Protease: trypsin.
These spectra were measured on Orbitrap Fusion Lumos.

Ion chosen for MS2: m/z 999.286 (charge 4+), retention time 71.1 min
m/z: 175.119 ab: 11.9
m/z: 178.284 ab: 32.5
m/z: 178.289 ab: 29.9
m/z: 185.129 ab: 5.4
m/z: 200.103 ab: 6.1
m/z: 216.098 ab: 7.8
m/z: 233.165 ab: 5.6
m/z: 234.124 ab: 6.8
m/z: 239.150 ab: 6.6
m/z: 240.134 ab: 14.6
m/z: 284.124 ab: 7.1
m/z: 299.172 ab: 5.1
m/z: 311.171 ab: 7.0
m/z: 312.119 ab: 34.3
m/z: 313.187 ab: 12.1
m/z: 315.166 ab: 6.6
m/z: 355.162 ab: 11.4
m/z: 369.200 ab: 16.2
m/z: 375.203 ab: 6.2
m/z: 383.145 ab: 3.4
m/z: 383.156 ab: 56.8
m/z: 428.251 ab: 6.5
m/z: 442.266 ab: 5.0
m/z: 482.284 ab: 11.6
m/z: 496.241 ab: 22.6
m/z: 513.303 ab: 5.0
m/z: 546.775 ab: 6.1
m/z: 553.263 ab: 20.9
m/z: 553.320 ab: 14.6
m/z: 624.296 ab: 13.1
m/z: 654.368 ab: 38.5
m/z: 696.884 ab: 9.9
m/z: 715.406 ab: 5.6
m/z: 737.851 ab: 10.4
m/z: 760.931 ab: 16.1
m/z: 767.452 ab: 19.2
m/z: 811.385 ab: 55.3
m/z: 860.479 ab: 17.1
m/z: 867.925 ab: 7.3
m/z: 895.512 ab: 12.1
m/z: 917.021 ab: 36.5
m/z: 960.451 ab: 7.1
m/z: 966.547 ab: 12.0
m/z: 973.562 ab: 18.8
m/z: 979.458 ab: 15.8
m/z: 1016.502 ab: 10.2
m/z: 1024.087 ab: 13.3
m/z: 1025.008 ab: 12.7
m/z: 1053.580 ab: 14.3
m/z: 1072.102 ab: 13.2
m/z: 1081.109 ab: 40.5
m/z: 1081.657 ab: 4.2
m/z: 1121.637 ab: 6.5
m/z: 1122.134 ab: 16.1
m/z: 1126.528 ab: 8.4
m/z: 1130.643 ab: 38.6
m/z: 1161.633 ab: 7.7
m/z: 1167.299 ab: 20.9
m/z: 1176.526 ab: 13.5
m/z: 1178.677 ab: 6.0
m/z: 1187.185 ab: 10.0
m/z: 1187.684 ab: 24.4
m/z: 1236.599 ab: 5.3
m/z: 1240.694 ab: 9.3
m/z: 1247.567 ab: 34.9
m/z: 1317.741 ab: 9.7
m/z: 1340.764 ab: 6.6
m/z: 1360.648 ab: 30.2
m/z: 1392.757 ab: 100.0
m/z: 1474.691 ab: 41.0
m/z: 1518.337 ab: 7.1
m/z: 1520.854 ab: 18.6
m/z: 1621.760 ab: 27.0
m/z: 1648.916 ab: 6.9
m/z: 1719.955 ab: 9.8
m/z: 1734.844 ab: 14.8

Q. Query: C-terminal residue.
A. Arginine (R).

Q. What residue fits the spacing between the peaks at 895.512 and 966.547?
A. Gap: 71.035 | Match: alanine (A) | Residue mass: 71.037

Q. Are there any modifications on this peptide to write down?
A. Yes, cyclisation to pyroglutamate on the N-terminus.

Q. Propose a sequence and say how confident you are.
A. [-17.0265]-QEAALGAGAAHSEALNFIVNTILAQKPELSAQLTAIGHR
Probability correct: 0.99

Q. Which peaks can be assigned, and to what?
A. 175.12 is y1; 185.13 is internal-AL; 200.10 is internal-AQ; 216.10 is internal-NT; 284.12 is a3; 299.17 is y8^3; 312.12 is b3; 313.19 is internal-LAQ; 315.17 is internal-VNT; 355.16 is a4; 369.20 is y3; 375.20 is internal-LNF; 383.16 is b4; 428.25 is internal-IVNT; 442.27 is internal-NTIL; 482.28 is y4; 496.24 is b5; 553.26 is b6; 553.32 is y5; 624.30 is b7; 654.37 is y6; 696.88 is y13^2; 737.85 is b16^2; 760.93 is y14^2; 767.45 is y7; 811.39 is b17^2; 860.48 is y16^2; 867.93 is b18^2; 895.51 is y8; 917.02 is y17^2; 960.45 is b11; 966.55 is y9; 973.56 is y18^2; 1024.09 is y19^2; 1025.01 is b21^2; 1053.58 is y10; 1072.10 is y20-H2O^2; 1081.11 is y20^2; 1121.64 is y21-H2O^2; 1122.13 is y21-NH3^2; 1130.64 is y21^2; 1176.53 is b13; 1178.68 is y22-NH3^2; 1187.19 is y22^2; 1187.68 is y22^2 13C; 1247.57 is b14; 1317.74 is y24^2; 1360.65 is b15; 1392.76 is y13; 1474.69 is b16; 1520.85 is y14; 1621.76 is b17; 1648.92 is y15; 1719.96 is y16; 1734.84 is b18

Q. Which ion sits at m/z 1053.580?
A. The ion y10 accounts for m/z 1053.580: the last 10 residues (SAQLTAIGHR), charge 1+.

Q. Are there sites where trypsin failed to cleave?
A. Zero missed sites.

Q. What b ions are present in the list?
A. b3, b4, b5, b6, b7, b11, b13, b14, b15, b16, b17, b18 and b21.